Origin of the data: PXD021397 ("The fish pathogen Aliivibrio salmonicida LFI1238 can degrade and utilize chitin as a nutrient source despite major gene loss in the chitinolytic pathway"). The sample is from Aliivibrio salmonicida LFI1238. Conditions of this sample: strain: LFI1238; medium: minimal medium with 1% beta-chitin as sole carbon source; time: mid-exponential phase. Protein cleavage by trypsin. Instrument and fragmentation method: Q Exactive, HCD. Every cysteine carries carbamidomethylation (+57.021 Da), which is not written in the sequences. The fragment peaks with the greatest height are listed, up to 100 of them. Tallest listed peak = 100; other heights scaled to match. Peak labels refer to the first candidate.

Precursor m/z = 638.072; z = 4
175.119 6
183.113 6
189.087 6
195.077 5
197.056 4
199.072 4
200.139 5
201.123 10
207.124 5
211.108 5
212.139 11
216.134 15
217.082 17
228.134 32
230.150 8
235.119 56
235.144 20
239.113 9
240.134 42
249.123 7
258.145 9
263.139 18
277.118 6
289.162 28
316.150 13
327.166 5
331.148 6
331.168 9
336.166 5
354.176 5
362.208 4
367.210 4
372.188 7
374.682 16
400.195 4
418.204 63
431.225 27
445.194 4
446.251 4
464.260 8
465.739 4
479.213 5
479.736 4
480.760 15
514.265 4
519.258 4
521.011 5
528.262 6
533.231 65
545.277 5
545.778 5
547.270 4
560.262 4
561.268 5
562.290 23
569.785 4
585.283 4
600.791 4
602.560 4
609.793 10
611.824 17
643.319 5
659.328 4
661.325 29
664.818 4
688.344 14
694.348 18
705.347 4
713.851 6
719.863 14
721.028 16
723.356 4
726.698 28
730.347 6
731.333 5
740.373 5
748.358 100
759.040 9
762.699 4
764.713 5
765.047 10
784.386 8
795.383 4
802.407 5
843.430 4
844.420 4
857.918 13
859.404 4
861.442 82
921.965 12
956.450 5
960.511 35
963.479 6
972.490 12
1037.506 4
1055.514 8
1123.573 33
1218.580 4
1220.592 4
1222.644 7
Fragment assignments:
175.119: y1
289.162: y3
418.204: y4
533.231: y5
661.325: y6
331.168: y6^2
748.358: y7
374.682: y7^2
861.442: y8
431.225: y8^2
960.511: y9
480.760: y9^2
1123.573: y10
562.290: y10^2
1222.644: y11
611.824: y11^2
719.863: y13^2
784.386: y14^2
857.918: y15^2
921.965: y16^2
972.490: y17^2
694.348: y18^3
726.698: y19^3
764.713: y20^3
802.407: y21^3
258.145: b3
372.188: b4
354.176: b7^2
713.851: b13^2
795.383: b14^2
400.195: y4-H2O
643.319: y6-H2O
730.347: y7-H2O
731.333: y7-NH3
843.430: y8-H2O
844.420: y8-NH3
963.479: y17-H2O^2
240.134: b3-H2O
547.270: b10-H2O^2
230.150: a3
183.113: int. SI-H2O
189.087: int. ES-CO
199.072: int. ES-H2O
200.139: int. IN-CO
201.123: int. SI
207.124: int. PH-CO
216.134: int. SK
217.082: int. ES
228.134: int. IN
235.119: int. PH
235.144: int. VY-CO
239.113: int. HT
249.123: int. FE-CO
263.139: int. VY
277.118: int. FE
316.150: int. SEV
336.166: int. PHT
362.208: int. VYV
367.210: int. HTK
445.194: int. ESEV
464.260: int. PHTK
479.213: int. SEVY
740.373: int. PHTKFE
765.047: y20^3 isotope
Proposed sequence: GSINPHTKFESEVYVLSKDEGGR
Reliability: 99%
PTMs: none | Molecular formula: C111H173N31O38 | Monoisotopic mass: 2548.2558 Da | Species: Aliivibrio salmonicida